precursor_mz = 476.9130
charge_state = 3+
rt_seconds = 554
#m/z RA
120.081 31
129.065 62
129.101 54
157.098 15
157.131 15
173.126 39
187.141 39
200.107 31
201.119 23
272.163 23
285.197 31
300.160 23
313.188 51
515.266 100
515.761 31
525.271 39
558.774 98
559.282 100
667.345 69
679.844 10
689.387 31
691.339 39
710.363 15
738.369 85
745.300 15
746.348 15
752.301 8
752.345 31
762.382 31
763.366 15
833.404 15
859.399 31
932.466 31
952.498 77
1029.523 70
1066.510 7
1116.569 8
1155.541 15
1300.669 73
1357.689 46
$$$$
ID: AGAISPENADDLKK
Match probability: 0.90
PTMs: none
Calculated monoisotopic mass: 1427.7256 Da
Cleavages seen: 6 of 13
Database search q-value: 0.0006
Measured neutral mass: 1427.717 Da
Residues whose order the peaks leave open: A3-I4, E7-N8, A9-K14
Fragment matches: {"689.387": "y6", "932.466": "y8", "1029.523": "y9", "515.266": "y9++", "1116.569": "y10", "558.774": "y10++", "1300.669": "y12", "1357.689": "y13", "129.065": "b2", "313.188": "b4", "129.101": "y1-H2O", "272.163": "int. AIS"}

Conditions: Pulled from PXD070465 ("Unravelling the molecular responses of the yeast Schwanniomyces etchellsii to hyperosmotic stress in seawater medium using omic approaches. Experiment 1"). Sample details: organism: Schwanniomyces etchellsii; strain: CECT 11406; material: yeast cells. Digest: trypsin. The measurements were made on TripleTOF 6600+.